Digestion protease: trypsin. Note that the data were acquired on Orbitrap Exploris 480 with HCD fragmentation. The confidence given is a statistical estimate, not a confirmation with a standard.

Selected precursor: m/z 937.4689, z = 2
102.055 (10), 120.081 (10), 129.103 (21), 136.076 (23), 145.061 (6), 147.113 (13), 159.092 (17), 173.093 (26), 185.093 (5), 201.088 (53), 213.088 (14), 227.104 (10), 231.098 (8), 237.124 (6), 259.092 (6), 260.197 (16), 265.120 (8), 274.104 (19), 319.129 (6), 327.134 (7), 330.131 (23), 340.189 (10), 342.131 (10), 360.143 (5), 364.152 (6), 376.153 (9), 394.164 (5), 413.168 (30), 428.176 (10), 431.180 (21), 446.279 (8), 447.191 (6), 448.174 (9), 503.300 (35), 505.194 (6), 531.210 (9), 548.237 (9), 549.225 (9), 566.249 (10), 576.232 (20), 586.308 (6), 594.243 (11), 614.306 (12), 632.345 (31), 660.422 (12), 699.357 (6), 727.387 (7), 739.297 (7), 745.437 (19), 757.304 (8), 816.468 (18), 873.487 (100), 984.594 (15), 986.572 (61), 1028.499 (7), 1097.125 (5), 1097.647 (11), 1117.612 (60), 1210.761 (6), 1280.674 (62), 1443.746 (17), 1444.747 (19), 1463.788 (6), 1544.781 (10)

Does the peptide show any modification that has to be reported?
Nope.

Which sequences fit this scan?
{"AEETYYMLGAIEGWLK": "90%"}

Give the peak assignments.
imm. E at 102.055; y1-H2O at 129.103; imm. Y at 136.076; y1 at 147.113; imm. W at 159.092; a2 at 173.093; b2 at 201.088; int. ET-H2O at 213.088; int. ET at 231.098; int. TY-CO at 237.124; int. EE at 259.092; y2 at 260.197; int. TY at 265.120; int. YY at 327.134; b3 at 330.131; int. EET-H2O at 342.131; int. EET at 360.143; int. ETY-H2O at 376.153; int. ETY at 394.164; b4-H2O at 413.168; b4 at 431.180; y3 at 446.279; y4 at 503.300; a5 at 566.249; b5-H2O at 576.232; b5 at 594.243; y5 at 632.345; b6-H2O at 739.297; b6 at 757.304; y7 at 816.468; y8 at 873.487; y9 at 986.572; y10 at 1117.612; y11 at 1280.674; y12 at 1443.746; y12 iso1 at 1444.747; y13 at 1544.781

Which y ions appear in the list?
y1, y2, y3, y4, y5, y7, y8, y9, y10, y11, y12 and y13.

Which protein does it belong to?
Periplasmic [NiFe] hydrogenase large subunit (hysA, Q72AS3, Nitratidesulfovibrio vulgaris), residues 379 to 394.

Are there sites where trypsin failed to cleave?
Count: 0.